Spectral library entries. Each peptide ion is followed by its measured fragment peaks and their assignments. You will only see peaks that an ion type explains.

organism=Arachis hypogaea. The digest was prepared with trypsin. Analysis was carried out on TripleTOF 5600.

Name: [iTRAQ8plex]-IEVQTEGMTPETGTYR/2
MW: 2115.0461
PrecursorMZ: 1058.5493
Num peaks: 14
305.207 133 tag ion
390.291 146 a1
418.292 999 b1
519.353 180 a2
547.330 770 b2
597.288 314 y5
646.403 552 b3
774.464 373 b4
806.380 178 y7-NH3
823.385 628 y7
1050.025 325 p-NH3++
1112.506 491 y10
1241.541 295 y11
1342.577 400 y12
Match confidence: confident

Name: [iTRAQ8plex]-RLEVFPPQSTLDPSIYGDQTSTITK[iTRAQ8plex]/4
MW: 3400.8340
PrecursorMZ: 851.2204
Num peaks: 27
136.076 327 immonium Y
305.213 154 tag ion
323.172 127 internal PPQ
451.318 430 y1
461.316 91 b1
552.359 999 y2
633.287 109 internal PSIYGD
642.310 156 internal PQSTLD
665.446 221 y3
675.452 94 a3
686.425 98 b3-NH3
703.435 124 b3
721.405 162 b10-H2O++
766.506 116 y4
774.514 290 a4
785.474 102 b4-NH3
802.509 316 b4
844.468 428 b12++
853.539 158 y5
949.579 440 b5
954.577 176 y6
1046.624 376 b6
1271.735 119 b8
1358.764 147 b9
1459.805 123 b10
1853.997 126 b14-H2O
1871.983 130 b14
Match confidence: confident

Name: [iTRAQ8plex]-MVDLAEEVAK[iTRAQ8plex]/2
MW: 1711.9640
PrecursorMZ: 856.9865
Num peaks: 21
305.216 184 tag ion
408.262 142 a1
436.256 624 b1
451.324 361 y1
507.326 157 a2
522.355 231 y2
535.313 398 b2
621.417 238 y3
650.352 999 b3
750.481 113 y4
763.438 202 b4
834.483 342 b5
847.977 105 p-H2O++
879.500 353 y5
950.535 229 y6
963.507 210 b6
1063.649 132 y7
1092.544 439 b7
1191.631 97 b8
1262.668 149 b9
1277.726 342 y9
Match confidence: confident

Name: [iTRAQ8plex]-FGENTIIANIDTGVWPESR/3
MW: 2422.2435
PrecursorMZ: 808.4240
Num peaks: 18
159.094 247 immonium W
175.122 225 y1
262.156 377 y2
314.135 109 internal PES
452.276 376 b1
471.220 248 y4-NH3
488.249 574 y4
509.293 145 b2
638.347 129 b3
674.331 162 y5
752.398 205 b4
830.411 378 y7
835.431 505 b5-H2O
853.426 999 b5
931.478 136 y8
966.511 404 b6
1046.494 180 y9
1264.675 145 b9
Match confidence: confident